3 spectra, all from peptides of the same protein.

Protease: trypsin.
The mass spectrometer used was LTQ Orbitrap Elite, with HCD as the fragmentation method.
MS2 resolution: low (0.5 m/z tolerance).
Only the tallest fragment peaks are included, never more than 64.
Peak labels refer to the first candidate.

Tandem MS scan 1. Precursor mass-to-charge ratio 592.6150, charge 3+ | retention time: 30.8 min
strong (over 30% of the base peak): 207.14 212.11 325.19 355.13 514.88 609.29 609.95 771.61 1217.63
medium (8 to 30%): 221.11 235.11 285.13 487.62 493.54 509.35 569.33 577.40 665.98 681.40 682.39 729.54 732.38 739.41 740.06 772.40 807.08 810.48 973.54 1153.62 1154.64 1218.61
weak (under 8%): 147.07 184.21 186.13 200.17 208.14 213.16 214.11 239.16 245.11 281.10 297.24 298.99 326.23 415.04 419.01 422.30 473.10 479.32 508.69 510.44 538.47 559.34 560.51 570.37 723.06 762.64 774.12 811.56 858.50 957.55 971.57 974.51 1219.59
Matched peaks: y1 +K at 147.07; y3 +FK at 422.30; y3++ at 212.11; y4 +S at 509.35; y6 +GD at 681.40; y7 +E at 810.48; y8 +Y at 973.54; y8++ at 487.62; y8+++ at 325.19; y10 +PM[+15.9949] at 1217.63; y10++ at 609.29; y11++ +I at 665.98; y12++ +N at 723.06; y13++ +P at 771.61; y13+++ at 514.88; y14++ +A at 807.08; b2 +YA at 235.11; b5 +PNI at 559.34; a2 at 207.14; y4 iso1 at 510.44; y6 iso1 at 682.39; y7 iso1 at 811.56; y8 iso1 at 974.51; y10 iso1 at 1218.61
Match: YAPNIPM[+15.9949]YEGDSFKK (high)

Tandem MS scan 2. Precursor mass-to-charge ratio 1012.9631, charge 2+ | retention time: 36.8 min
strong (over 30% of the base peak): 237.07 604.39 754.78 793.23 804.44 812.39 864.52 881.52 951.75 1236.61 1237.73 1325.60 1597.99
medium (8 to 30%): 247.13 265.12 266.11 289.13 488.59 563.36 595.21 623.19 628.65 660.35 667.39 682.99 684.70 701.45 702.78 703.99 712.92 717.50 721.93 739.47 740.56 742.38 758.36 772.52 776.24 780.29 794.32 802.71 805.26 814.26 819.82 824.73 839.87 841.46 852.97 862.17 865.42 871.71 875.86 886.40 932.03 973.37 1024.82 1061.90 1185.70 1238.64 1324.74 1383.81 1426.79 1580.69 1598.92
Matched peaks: y2 +NR at 289.13; y5 +SVE at 604.39; y6 +L at 717.50; y7 +S at 804.44; y8 +F at 951.75; y11 +GTQ at 1237.73; y12 +S at 1324.74; y15 +DGT at 1597.99; b2 +TY at 265.12; b6 at 701.45; b2-H2O at 247.13; a2 at 237.07; y7 iso1 at 805.26; y11 iso1 at 1238.64; y15 iso1 at 1598.92
Match: TYYDGTSGTQFSLSVENR (high)

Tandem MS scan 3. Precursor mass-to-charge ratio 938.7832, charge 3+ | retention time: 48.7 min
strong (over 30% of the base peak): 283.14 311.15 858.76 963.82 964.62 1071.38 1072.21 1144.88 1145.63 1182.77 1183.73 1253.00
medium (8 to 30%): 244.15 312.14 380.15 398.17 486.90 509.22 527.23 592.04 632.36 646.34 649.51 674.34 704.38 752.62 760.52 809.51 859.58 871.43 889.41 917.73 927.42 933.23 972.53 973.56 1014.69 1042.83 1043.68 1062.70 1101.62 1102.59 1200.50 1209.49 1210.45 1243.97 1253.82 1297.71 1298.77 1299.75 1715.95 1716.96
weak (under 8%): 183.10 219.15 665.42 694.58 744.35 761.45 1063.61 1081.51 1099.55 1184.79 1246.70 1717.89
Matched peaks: y2 +PK at 244.15; y5 +PYQ at 632.36; y6 +K at 760.52; y8 +PD at 972.53; y8++ at 486.90; y10 +PL at 1182.77; y10++ at 592.04; y11++ +F at 665.42; y13++ +SS at 752.62; y15 +PD at 1715.95; y15++ at 858.76; y17++ +PI at 963.82; y19++ +GT at 1042.83; y20++ +G at 1071.38; y21++ +F at 1144.88; y22++ +E at 1209.49; y23++ +S at 1253.00; b2 +M[+15.9949]Y at 311.15; b3 +S at 398.17; b4 +E at 527.23; b5 +F at 674.34; b8 +GGT at 889.41; b10 +PI at 1099.55; b3-H2O at 380.15; b4-H2O at 509.22; b8-H2O at 871.43; b10-H2O at 1081.51; a2 at 283.14; a5 at 646.34; y6 iso1 at 761.45; y8 iso1 at 973.56; y10 iso1 at 1183.73
Match: M[+15.9949]YSEFGGTPIPDSSFPLPDKPYQPK (high)

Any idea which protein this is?
Glucanase (Ccel_0734, B8I7V6, Ruminiclostridium cellulolyticum).

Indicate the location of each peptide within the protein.
MYSEFGGTPIPDSSFPLPDKPYQPK (493-517), TYYDGTSGTQFSLSVENR (526-543), YAPNIPMYEGDSFKK (650-664).

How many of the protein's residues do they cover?
Residue count: 58 covered of 737 total (8%).